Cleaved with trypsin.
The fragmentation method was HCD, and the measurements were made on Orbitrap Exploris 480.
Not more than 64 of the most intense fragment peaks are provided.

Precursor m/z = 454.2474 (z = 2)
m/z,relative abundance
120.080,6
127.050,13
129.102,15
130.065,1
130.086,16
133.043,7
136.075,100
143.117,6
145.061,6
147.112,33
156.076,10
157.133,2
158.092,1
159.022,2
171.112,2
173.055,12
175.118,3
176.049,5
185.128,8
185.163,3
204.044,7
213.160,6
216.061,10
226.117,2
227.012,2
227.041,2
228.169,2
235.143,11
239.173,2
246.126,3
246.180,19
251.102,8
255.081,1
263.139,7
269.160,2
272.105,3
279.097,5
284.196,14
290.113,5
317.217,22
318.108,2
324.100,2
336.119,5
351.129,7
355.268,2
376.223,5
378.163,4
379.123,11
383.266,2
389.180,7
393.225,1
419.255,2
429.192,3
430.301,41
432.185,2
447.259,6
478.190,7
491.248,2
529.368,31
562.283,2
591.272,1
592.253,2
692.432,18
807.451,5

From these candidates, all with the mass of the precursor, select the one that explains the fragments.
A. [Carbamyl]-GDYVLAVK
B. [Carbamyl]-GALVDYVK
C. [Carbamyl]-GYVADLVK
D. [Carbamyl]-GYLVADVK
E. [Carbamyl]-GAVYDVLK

Pick A, [Carbamyl]-GDYVLAVK. Matched b and y ions by option: 11 for A, 3 for B, 3 for C, 3 for D and 2 for E.

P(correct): 0.85
Explained peaks: 129.102: y1-H2O | 130.086: y1-NH3 | 136.075: Imm-Y | 143.117: AV-CO internal | 147.112: y1 | 157.133: LA-CO internal | 171.112: AV internal | 185.128: LA internal | 185.163: VL-CO internal | 213.160: VL internal | 216.061: b2 | 228.169: y2-H2O | 235.143: YV-CO internal | 246.180: y2 | 251.102: DY-CO internal | 263.139: YV internal | 279.097: DY internal | 284.196: VLA internal | 317.217: y3 | 351.129: a3 | 376.223: YVL internal | 378.163: DYV internal | 379.123: b3 | 383.266: VLAV internal | 430.301: y4 | 447.259: YVLA internal | 478.190: b4 | 491.248: DYVL internal | 529.368: y5 | 591.272: b5 | 692.432: y6 | 807.451: y7